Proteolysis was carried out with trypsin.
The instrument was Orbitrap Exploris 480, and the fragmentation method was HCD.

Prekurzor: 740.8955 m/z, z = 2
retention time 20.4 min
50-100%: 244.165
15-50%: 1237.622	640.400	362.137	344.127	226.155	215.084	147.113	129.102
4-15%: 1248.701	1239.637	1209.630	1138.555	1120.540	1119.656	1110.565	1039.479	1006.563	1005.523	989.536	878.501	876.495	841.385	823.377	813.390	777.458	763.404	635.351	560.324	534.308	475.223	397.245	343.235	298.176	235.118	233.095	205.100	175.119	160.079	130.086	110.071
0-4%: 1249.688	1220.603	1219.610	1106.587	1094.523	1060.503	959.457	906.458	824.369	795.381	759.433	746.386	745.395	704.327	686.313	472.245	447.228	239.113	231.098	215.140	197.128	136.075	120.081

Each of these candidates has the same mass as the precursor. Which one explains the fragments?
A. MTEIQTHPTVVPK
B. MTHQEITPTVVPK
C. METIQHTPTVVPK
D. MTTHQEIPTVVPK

A, i.e. MTEIQTHPTVVPK.

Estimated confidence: high, 99%
Interpreted peaks: {"147.113": "y1", "244.165": "y2", "343.235": "y3", "640.400": "y6", "777.458": "y7", "878.501": "y8", "1006.563": "y9", "1119.656": "y10", "560.324": "y10++", "1248.701": "y11", "233.095": "b2", "362.137": "b3", "475.223": "b4", "704.327": "b6", "841.385": "b7", "1039.479": "b9", "1138.555": "b10", "1237.622": "b11", "129.102": "y1-H2O", "130.086": "y1-NH3", "226.155": "y2-H2O", "989.536": "y9-NH3", "215.084": "b2-H2O", "344.127": "b3-H2O", "686.313": "b6-H2O", "823.377": "b7-H2O", "824.369": "b7-NH3", "1120.540": "b10-H2O", "1219.610": "b11-H2O", "1220.603": "b11-NH3", "205.100": "a2", "447.228": "a4", "813.390": "a7", "1110.565": "a10", "1209.630": "a11", "197.128": "int(VP)", "231.098": "int(TE)", "235.118": "int(HP)", "239.113": "int(TH)", "298.176": "int(PTV)", "397.245": "int(PTVV)", "110.071": "imm(H)"}